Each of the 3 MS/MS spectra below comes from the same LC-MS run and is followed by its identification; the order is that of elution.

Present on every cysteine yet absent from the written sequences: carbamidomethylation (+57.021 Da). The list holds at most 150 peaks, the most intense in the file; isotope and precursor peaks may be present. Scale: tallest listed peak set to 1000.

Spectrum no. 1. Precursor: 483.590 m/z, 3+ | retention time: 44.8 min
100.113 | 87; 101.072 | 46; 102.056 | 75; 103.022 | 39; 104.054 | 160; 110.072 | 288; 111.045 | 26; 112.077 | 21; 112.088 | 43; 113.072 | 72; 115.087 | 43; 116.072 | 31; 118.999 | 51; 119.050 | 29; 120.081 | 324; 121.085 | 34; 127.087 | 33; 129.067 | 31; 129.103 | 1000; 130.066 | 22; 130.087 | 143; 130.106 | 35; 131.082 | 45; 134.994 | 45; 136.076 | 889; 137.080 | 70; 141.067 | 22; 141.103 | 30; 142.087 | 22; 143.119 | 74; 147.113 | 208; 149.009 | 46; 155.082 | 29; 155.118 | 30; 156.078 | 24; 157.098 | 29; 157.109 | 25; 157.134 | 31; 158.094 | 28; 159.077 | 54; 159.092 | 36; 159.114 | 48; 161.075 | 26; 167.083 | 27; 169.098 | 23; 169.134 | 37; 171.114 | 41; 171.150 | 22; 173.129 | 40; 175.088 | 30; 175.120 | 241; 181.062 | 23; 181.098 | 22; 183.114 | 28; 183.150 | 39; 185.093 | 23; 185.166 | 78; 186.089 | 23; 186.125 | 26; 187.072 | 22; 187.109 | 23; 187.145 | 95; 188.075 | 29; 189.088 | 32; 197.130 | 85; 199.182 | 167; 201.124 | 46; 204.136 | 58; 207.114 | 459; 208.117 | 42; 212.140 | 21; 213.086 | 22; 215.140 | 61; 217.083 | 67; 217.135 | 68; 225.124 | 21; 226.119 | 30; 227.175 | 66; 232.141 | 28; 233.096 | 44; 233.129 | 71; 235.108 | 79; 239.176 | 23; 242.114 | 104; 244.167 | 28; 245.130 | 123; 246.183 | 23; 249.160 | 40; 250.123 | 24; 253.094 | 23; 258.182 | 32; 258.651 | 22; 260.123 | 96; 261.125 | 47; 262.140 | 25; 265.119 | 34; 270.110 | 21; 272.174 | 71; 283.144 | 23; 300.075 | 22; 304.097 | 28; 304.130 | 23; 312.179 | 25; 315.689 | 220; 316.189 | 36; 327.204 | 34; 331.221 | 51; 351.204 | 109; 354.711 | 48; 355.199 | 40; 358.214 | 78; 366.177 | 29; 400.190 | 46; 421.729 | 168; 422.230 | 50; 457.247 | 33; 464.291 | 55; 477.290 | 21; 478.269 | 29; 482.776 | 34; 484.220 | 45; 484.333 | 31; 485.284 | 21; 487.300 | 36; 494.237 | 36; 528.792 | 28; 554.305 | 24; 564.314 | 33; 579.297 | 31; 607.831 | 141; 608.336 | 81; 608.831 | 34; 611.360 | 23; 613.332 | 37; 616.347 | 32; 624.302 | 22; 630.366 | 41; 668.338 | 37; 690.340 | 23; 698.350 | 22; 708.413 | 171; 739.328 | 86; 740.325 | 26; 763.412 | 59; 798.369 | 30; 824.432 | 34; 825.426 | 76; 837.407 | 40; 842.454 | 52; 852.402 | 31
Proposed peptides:
- AYSATIPDGIERR, probability 99%
Modified residues: none | Explained intensity: 32% | Bonds covered: 8 of 12 | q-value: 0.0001 | From protein: Putative glucosylglycerate synthase (KsCSTR_46950, Q1PW44)
Ions assigned: 102.056 is imm E, 112.088 is imm R-NH3, 136.076 is imm Y, 137.080 is imm Y iso1, 157.109 is y1-H2O, 158.094 is y1-NH3, 175.120 is y1, 207.114 is a2, 208.117 is a2 iso1, 235.108 is b2, 242.114 is internal SAT-H2O, 260.123 is internal SAT, 270.110 is internal PDG, 304.130 is b3-H2O, 315.689 is y5++, 316.189 is y5++ iso1, 331.221 is y2, 421.729 is y7++, 422.230 is y7++ iso1, 478.269 is y8++, 528.792 is y9++, 564.314 is y10++, 607.831 is y11++, 608.336 is y11++ iso1, 630.366 is y5, 668.338 is internal PDGIER, 825.426 is y7-NH3, 842.454 is y7

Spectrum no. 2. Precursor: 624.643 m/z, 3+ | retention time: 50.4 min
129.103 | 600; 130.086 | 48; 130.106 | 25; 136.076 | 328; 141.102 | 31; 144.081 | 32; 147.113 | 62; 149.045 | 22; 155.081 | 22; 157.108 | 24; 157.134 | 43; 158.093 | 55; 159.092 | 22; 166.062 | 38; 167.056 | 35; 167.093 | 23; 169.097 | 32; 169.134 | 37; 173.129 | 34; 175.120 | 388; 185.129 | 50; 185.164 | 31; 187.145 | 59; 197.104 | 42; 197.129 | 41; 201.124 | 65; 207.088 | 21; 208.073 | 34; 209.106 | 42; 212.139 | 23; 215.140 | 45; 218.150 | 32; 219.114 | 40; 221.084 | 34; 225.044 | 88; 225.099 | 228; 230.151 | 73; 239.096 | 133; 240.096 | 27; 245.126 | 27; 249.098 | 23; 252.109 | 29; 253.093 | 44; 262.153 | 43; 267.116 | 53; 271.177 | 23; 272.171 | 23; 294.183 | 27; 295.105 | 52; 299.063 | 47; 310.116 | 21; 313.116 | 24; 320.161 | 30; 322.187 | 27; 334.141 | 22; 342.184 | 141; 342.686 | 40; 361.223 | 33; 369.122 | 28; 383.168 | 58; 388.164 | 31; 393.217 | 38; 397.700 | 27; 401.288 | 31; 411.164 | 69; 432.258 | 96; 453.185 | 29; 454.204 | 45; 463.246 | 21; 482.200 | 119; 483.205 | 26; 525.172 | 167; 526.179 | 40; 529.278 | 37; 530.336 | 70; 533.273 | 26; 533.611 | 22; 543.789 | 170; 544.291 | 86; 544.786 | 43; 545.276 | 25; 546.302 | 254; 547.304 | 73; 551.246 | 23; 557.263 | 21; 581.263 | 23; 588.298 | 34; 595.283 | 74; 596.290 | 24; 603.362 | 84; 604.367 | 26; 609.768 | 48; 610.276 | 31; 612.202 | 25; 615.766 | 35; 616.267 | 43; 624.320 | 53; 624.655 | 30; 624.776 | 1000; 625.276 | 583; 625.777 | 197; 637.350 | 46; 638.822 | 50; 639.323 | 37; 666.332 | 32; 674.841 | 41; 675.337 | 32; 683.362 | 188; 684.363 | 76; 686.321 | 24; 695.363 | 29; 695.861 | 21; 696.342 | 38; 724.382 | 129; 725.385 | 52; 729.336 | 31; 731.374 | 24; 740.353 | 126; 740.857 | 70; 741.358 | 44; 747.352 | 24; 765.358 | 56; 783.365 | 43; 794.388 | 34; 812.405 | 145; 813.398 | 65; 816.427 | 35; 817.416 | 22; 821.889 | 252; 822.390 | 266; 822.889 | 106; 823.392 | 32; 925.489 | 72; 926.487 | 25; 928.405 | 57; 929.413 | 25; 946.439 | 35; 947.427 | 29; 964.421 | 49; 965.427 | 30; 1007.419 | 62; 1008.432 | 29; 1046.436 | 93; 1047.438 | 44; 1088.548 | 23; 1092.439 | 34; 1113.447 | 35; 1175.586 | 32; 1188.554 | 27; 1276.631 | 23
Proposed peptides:
- TKYMFDNRGNDELLR, probability 98%
Modified residues: none | Explained intensity: 22% | Bonds covered: 9 of 14 | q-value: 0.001 | From protein: Nitrite oxidoreductase subunit A (narG, Q1PZD8)
Ions assigned: 136.076 is imm Y, 157.108 is y1-H2O, 158.093 is y1-NH3, 175.120 is y1, 212.139 is b2-H2O, 230.151 is b2, 271.177 is y2-NH3, 393.217 is b3, 401.288 is y3, 530.336 is y4, 543.789 is y9++, 544.291 is y9++ iso1, 557.263 is b9++, 666.332 is y11-NH3++, 674.841 is y11++, 675.337 is y11++ iso1, 740.353 is y12++, 740.857 is y12++ iso1, 741.358 is y12++ iso2, 816.427 is y7, 821.889 is y13++, 822.390 is y13++ iso1, 822.889 is y13++ iso2, 823.392 is y13++ iso3
Looks chimeric with: TGDHAITSYLEHNAVSR (3+), giving 262.153 is y2, 361.223 is y3, 411.164 is b4, 432.258 is y4, 482.200 is b5, 546.302 is y5, 595.283 is b6, 683.362 is y6, 783.365 is b8, 812.405 is y7, 925.489 is y8, 1088.548 is y9, 1175.586 is y10, 1188.554 is b11, 1276.631 is y11

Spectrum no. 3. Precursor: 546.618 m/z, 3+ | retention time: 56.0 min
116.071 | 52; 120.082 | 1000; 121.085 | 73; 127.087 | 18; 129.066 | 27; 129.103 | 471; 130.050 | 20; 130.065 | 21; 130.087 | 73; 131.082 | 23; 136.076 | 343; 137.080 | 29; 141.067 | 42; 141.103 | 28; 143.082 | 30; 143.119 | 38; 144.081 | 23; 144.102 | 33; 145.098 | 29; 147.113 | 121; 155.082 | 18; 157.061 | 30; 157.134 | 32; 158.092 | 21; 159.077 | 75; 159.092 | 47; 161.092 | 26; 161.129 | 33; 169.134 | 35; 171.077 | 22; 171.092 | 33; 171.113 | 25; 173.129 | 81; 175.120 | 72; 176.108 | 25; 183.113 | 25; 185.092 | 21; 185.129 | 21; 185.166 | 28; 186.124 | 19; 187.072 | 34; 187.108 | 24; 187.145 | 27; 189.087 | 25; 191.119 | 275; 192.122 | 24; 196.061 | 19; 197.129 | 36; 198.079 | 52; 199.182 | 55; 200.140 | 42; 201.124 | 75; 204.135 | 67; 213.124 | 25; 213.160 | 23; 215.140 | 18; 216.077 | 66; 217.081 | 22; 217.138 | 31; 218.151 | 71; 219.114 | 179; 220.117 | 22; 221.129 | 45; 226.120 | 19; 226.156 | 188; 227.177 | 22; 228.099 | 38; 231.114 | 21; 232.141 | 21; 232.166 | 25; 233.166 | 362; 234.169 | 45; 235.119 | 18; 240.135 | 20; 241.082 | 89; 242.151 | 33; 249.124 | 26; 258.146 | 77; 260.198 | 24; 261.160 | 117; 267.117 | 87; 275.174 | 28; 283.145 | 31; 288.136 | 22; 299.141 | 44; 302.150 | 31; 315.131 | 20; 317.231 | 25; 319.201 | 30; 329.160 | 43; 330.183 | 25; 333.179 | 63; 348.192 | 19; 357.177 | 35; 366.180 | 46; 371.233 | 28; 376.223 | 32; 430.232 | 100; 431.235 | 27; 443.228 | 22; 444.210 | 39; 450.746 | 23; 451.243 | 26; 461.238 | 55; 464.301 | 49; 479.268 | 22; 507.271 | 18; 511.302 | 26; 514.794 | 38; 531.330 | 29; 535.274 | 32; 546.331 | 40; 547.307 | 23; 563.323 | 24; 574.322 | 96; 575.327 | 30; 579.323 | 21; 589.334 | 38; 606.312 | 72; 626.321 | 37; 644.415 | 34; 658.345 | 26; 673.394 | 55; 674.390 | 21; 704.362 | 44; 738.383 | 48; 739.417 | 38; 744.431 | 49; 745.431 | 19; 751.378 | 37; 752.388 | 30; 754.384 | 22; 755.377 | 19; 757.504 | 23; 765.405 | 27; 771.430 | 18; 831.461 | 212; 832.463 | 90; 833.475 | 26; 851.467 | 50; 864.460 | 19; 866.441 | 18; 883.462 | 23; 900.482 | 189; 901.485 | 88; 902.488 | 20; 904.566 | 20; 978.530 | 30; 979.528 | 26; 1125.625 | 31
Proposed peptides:
- AFYMPKPVDTNNIK, probability 99%
Modified residues: none | Explained intensity: 38% | Bonds covered: 8 of 13 | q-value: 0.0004 | From protein: Putative small heat shock protein (hsp, Q1PXW2)
Ions assigned: 120.082 is imm F, 121.085 is imm F iso1, 129.103 is y1-H2O, 130.087 is y1-NH3, 136.076 is imm Y, 137.080 is imm Y iso1, 147.113 is y1, 191.119 is a2, 192.122 is a2 iso1, 219.114 is b2, 220.117 is b2 iso1, 260.198 is y2, 443.228 is internal TNNI, 450.746 is y8++, 514.794 is y9++, 563.323 is y10++, 589.334 is y5, 704.362 is y6, 883.462 is y8-NH3, 900.482 is y8, 901.485 is y8 iso1, 902.488 is y8 iso2, 1125.625 is y10

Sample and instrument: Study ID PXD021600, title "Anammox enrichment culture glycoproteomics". Species listed for the study: Candidatus Kuenenia stuttgartensis and Candidatus Brocadia sapporoensis. Sample details: material: enrichment culture biomass. Digestion of the proteins employed trypsin. For these measurements the instrument was Q Exactive and fragmentation was done by HCD.